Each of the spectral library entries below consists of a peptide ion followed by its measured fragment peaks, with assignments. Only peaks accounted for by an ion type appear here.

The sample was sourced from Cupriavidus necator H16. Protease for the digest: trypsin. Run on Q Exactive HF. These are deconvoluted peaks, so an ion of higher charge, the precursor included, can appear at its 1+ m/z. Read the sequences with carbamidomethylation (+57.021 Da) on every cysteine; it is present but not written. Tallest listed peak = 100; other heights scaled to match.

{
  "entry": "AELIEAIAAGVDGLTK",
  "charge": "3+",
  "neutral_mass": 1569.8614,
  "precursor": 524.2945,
  "ions": [[102.056, 59, "imm E"], [115.087, 48, "internal-AA-CO"], [129.103, 73, "y1-H2O"], [130.087, 15, "y1-NH3"], [143.082, 28, "internal-AA"], [147.113, 18, "y1"], [157.134, 13, "internal-AI-CO"], [173.092, 85, "a2"], [185.128, 13, "internal-AI"], [199.180, 32, "internal-LI-CO"], [201.087, 100, "b2"], [215.137, 15, "internal-LT"], [227.176, 24, "internal-LI"], [243.133, 27, "internal-EL"], [248.161, 45, "y2"], [272.125, 19, "internal-GVD"], [314.170, 79, "b3"], [418.266, 35, "y4"], [427.257, 27, "b4"], [533.292, 37, "y5"], [556.302, 17, "b5"], [627.334, 25, "b6"], [689.387, 69, "y7"], [760.423, 42, "y8"], [831.458, 30, "y9"]]
}
Certainty: secure